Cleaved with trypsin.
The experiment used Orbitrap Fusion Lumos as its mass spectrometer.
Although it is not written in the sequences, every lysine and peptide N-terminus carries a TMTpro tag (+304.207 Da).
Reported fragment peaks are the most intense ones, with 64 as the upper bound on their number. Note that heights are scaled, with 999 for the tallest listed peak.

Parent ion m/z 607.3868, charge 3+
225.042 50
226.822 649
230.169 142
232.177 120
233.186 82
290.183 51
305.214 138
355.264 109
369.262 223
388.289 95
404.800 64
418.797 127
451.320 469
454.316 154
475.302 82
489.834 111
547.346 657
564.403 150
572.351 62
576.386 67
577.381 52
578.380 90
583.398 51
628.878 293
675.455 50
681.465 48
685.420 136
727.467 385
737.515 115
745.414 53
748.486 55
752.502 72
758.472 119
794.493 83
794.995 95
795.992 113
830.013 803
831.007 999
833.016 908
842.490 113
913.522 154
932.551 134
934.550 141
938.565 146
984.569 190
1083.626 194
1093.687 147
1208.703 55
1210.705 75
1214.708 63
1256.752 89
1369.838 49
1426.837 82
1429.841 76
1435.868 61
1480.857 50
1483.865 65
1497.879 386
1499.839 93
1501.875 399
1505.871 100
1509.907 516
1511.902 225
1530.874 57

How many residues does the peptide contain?
8 residues.

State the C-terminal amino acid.
Lysine [K].

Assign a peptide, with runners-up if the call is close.
KVAADYLK (confidence 0.99)

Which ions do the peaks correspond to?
{"b5(2+)": 547.346, "y1": 451.320, "y3": 727.467, "b6(2+)": 628.878, "b1(2+)": 369.262, "y6": 984.569, "b3(2+)": 454.316, "y2": 564.403, "b5": 1093.687, "cleaved tag": 305.214, "b7(2+)": 685.420, "b2(2+)": 418.797, "b1": 737.515, "y4": 842.490, "b4(2+)": 489.834, "b6": 1256.752, "b7": 1369.838}

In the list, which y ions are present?
y1, y2, y3, y4 and y6.

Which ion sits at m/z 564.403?
m/z 564.403 = y2; the last 2 residues (LK), charge 1+.